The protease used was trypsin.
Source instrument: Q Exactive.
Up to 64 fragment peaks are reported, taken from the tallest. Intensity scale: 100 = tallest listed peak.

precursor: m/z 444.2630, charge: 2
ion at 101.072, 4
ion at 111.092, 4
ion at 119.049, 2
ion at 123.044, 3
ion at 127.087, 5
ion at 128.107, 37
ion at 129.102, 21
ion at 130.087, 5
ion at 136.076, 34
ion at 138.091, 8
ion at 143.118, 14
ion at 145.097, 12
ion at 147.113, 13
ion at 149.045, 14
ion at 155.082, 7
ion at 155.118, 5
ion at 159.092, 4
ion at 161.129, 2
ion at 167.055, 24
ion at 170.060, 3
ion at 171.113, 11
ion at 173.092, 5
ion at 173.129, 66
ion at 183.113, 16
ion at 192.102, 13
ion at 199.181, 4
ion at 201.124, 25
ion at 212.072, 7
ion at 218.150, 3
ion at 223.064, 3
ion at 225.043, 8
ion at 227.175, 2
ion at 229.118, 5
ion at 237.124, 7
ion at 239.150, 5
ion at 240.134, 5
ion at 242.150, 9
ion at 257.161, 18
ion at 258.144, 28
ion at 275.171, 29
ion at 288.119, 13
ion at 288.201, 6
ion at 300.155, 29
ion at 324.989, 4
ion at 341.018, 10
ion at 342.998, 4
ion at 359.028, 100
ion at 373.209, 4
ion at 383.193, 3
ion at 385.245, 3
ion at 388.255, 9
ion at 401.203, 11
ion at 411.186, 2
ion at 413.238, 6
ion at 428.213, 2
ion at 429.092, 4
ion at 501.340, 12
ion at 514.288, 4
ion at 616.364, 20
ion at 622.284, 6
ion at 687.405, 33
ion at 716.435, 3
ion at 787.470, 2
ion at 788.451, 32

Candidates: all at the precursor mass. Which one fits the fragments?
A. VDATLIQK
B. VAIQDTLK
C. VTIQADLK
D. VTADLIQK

Chosen: D (VTADLIQK).

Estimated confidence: 99%
Labelled peaks:
immonium Q 101.07
y1-H2O 129.10
y1-NH3 130.09
y1 147.11
a2 173.13
b2-H2O 183.11
b2 201.12
y2-H2O 257.16
y2-NH3 258.14
y2 275.17
internal TAD 288.12
internal ADL 300.16
y3 388.26
internal TADL 401.20
internal ADLI 413.24
y4 501.34
y5 616.36
y6 687.41
y7 788.45